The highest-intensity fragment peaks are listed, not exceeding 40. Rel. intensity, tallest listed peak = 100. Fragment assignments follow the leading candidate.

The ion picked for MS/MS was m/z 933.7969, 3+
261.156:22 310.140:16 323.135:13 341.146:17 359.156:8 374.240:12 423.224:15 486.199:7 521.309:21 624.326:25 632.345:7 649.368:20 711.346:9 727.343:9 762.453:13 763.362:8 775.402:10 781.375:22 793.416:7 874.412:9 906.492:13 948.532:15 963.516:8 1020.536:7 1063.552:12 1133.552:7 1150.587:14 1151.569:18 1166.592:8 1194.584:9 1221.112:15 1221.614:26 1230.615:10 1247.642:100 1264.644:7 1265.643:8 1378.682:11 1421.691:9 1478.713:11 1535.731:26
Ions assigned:
| m/z | ion |
|---|---|
| 261.16 | y_2 +NK |
| 374.24 | y_3 +L |
| 521.31 | y_4 +F |
| 649.37 | y_5 +Q |
| 762.45 | y_6 +I |
| 948.53 | y_7 +W |
| 1063.55 | y_8 +D |
| 1150.59 | y_9 +S |
| 1247.64 | y_10 +P |
| 624.33 | y_10^2 |
| 1421.69 | y_11 +C(pam) |
| 711.35 | y_11^2 |
| 1478.71 | y_12 +G |
| 1535.73 | y_13 +G |
| 1221.11 | y_22^2 |
| 359.16 | b_3 +ETQ |
| 781.38 | b_7 |
| 1151.57 | b_11 |
| 1264.64 | b_12 +L |
| 1378.68 | b_14 +GG |
| 632.35 | y_5-17 |
| 1230.62 | y_10-17 |
| 341.15 | b_3-18 |
| 763.36 | b_7-18 |
| 1133.55 | b_11-18 |
| 310.14 | int PPD |
| 423.22 | int PPDL |
| 486.20 | int PSDW |
| 727.34 | int PSDWIQ |
| 1221.61 | y_22^2 13C |
| 1265.64 | b_12 13C |
Suggested sequence: ETQPPDLPTTALGGC(pam)PSDWIQFLNK
Probability correct: 90%
Also possible: none close
Chemical formula: C125H191N31O40S; Calculated mass: 2798.3585 Da; Organism: Homo sapiens

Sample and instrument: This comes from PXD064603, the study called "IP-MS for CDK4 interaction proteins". Derived from Homo sapiens. Conditions of this sample: strain: HEK-293T; material: cells; genotype: Flag-CDK4 overexpression; treatment: anti-Flag immunoprecipitation; time: 48 h after transfection; extract: Flag M2-agarose pull-down, SDS-PAGE. Protease: trypsin. The measurements used Orbitrap Fusion Lumos as the mass spectrometer and HCD for fragmentation.